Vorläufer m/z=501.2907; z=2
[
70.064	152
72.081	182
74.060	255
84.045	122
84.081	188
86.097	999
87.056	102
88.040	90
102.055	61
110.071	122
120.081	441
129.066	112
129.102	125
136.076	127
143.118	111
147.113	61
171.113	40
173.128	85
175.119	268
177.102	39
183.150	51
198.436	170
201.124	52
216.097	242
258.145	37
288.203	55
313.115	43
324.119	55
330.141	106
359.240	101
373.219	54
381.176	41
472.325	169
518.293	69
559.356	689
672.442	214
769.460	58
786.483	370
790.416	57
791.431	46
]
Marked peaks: immonium L/I = 86.097, y5 = 559.356, y7 = 786.483, y1 = 175.119, a1 = 74.060, b2 = 216.097, y6 = 672.442, y4 = 472.325, b3 = 330.141, immonium N = 87.056, y3 = 359.240, internal LS-CO = 173.128, y7-NH3 = 769.460, y2 = 288.203, internal LS = 201.124, b3-NH3 = 313.115
Sequence: TNNLSLALR
Match probability: 99%
Modified residues: none
Calculated mass: 1000.5665 Da
Mass error: +0.3 ppm
Share of listed intensity explained: 60%
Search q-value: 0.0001

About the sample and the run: The sample under study is from Schistosoma mansoni. Recorded for this sample: material: esophageal fragment; time: adult, 45 days after mouse infection. Proteins were subjected to digestion with trypsin.